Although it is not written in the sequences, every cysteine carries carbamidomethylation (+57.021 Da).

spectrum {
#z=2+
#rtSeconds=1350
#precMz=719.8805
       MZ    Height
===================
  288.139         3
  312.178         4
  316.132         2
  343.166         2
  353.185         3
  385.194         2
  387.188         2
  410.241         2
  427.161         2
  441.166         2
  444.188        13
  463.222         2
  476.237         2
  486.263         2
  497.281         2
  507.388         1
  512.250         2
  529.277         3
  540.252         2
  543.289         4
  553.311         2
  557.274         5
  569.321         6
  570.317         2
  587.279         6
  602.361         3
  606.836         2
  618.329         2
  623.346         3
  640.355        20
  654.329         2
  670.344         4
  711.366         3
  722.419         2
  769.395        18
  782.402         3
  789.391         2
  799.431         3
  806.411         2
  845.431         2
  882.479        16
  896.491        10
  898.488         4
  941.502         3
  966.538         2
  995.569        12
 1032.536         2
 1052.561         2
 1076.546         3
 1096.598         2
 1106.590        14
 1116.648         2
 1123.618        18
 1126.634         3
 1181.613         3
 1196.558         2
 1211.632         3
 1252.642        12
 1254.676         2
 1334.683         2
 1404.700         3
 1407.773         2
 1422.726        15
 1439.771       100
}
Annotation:
mz,ion
312.178,y2 +HR
569.321,y5 +SAV
640.355,y6 +A
769.395,y7 +E
385.194,y7 2+
882.479,y8 +L
995.569,y9 +L
1123.618,y10 +Q
1252.642,y11 +E
316.132,b2 +WE
444.188,b3 +Q
557.274,b4 +L
670.344,b5 +L
1106.590,y10-NH3
553.311,y10-H2O 2+
618.329,y11-NH3 2+
427.161,b3-NH3
540.252,b4-NH3
288.139,a2
529.277,a4
711.366,precursor-NH3 2+
Assignment: WEQLLEASAVHR - very likely, 90%
Elemental formula: C64H99N19O19
Calculated monoisotopic mass: 1437.7365 Da
Precursor error: +6.9 ppm
Bond coverage: 8 of 11
Protein: Spectrin alpha chain, erythrocytic 1 (SPTA1, P02549)
Residues the ladder does not order: S8-V10, H11-R12

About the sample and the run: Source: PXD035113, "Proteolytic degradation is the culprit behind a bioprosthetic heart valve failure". The sample comes from Homo sapiens. The proteins underwent trypsin digestion. Measurements were performed with maXis as the instrument.